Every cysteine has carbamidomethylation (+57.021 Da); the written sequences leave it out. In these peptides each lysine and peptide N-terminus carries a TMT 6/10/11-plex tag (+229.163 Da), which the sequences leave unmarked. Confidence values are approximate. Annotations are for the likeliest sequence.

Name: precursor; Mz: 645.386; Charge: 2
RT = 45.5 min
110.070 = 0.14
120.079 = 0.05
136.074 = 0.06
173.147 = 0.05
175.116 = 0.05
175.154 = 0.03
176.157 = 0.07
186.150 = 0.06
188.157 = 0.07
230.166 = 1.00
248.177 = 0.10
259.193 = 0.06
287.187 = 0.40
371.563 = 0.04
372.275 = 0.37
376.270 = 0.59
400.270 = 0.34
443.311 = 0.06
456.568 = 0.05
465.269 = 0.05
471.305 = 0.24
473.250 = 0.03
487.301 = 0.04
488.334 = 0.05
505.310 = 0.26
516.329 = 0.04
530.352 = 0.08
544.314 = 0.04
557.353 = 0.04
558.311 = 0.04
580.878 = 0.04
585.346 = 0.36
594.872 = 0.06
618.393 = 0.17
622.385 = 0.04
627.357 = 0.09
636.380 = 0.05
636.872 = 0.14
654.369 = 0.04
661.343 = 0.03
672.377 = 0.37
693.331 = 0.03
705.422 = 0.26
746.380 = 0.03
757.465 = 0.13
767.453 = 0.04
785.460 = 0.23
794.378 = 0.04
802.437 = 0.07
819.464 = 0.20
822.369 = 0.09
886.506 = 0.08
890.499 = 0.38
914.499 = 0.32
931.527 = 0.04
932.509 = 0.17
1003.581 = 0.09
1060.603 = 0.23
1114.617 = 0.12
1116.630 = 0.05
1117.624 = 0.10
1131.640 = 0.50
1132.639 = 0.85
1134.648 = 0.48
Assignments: whole tag (230.166), y1 (376.270), b1 (287.187), y6 (890.499), b5 (672.377), a2 (372.275), b4 (585.346), b2 (400.270), b7 (914.499), y4 (705.422), y2 (505.310), b3 (471.305), b6 (785.460), y5 (819.464), y3 (618.393), prec-NH3^2 (636.872), a6 (757.465), y7 (1003.581), a7 (886.506), y5-NH3 (802.437), a1 (259.193), a3 (443.311), prec-H2O^2 (636.380), b5-H2O (654.369), a4 (557.353), b6-H2O (767.453), y2-H2O (487.301)
Proposed sequence: GIANSLEK (firm, 99%)
Chemical formula: C51[13C]8H102N12[15N]2O17; Bond coverage: 7 of 7; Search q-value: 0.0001; From protein: Nesprin-1 (Syne1, Q6ZWR6); Residues: 7684-7691; Taxon: Mus musculus; Precursor neutral mass: 1288.757 Da

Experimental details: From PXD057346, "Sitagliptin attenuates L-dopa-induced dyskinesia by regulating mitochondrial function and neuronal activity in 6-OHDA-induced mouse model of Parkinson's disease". The material is from Mus musculus. Protein digestion was performed with trypsin. Fragment spectra were generated by HCD and measured on Orbitrap Exploris 240.